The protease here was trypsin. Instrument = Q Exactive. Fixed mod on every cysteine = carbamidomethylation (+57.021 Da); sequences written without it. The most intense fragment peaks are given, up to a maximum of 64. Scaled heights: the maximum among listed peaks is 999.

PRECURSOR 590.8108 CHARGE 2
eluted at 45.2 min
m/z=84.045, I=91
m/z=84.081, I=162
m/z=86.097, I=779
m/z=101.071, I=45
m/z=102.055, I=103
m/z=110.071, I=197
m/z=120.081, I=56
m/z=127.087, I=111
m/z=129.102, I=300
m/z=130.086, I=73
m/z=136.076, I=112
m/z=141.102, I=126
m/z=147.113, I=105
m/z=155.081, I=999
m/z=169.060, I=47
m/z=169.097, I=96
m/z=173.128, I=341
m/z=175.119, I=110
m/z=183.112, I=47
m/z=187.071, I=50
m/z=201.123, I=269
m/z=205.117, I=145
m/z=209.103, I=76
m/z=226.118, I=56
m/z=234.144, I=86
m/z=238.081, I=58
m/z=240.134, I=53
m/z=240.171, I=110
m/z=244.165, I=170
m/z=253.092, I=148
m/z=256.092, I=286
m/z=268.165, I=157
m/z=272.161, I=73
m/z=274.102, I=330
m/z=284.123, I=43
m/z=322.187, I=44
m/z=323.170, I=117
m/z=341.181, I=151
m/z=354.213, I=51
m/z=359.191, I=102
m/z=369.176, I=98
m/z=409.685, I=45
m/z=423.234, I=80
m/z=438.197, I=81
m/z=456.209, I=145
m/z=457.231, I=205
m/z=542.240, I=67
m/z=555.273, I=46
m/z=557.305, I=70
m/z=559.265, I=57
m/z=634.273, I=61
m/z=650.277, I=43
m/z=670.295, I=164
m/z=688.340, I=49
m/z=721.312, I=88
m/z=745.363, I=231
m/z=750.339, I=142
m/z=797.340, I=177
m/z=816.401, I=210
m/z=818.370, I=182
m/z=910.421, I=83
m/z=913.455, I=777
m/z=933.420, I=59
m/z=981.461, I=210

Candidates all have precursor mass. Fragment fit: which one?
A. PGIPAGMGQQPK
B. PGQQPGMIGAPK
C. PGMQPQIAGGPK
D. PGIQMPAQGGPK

Option: A; peptide: PGIPAGMGQQPK. Ion types: b and y; matched: 10 for A, 3 for B, 3 for C and 7 for D.

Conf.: 99%
Assignments:
Imm-Q-NH3 84.05
Imm-K-NH3 84.08
Imm-L/I 86.10
Imm-Q 101.07
a2 127.09
y1-H2O 129.10
y1-NH3 130.09
int PA-CO 141.10
y1 147.11
b2 155.08
int PA 169.10
int QP 226.12
a3 240.17
y2 244.17
b3 268.17
y3-H2O 354.21
y9++ 457.23
int PAGMGQ 542.24
y5 557.31
y6 688.34
y7 745.36
y8 816.40
y9 913.46